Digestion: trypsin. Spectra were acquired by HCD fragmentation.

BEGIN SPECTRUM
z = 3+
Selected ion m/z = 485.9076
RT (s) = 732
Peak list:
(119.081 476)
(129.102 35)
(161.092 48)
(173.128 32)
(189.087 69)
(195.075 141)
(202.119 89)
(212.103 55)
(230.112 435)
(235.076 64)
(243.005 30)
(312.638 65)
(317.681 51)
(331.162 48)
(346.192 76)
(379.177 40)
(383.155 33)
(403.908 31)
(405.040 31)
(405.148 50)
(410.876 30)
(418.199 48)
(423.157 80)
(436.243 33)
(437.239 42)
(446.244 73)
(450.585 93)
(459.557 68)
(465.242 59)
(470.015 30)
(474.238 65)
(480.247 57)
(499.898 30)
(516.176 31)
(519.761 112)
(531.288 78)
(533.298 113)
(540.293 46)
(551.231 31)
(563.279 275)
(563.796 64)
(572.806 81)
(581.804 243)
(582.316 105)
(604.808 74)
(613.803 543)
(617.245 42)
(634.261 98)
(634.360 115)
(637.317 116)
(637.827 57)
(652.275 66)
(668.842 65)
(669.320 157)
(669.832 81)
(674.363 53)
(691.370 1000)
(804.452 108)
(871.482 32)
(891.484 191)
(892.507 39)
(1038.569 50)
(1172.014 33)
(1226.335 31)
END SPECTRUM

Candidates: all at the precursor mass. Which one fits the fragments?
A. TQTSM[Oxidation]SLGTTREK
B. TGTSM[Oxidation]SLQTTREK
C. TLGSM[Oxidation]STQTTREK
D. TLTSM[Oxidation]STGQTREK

TQTSM[Oxidation]SLGTTREK, option A. Ion types: b and y; matched: 14 for A, 3 for B, 3 for C and 1 for D.

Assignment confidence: 99%
Assignments: 129.102 = y1-H2O, 161.092 = internal TS-CO, 189.087 = internal TS, 202.119 = a2, 212.103 = b2-H2O, 230.112 = b2, 235.076 = internal SM[Oxidation], 317.681 = y5^2+, 331.162 = b3, 346.192 = y6^2+, 418.199 = b4, 437.239 = y8-H2O^2+, 446.244 = y8^2+, 519.761 = y9^2+, 533.298 = y4, 563.279 = y10^2+, 581.804 = y11-CH4SO^2+, 604.808 = y11-H2O^2+, 613.803 = y11^2+, 634.261 = b6-H2O, 634.360 = y5, 668.842 = y12-H2O^2+, 669.320 = y12-NH3^2+, 691.370 = y6, 804.452 = y7, 891.484 = y8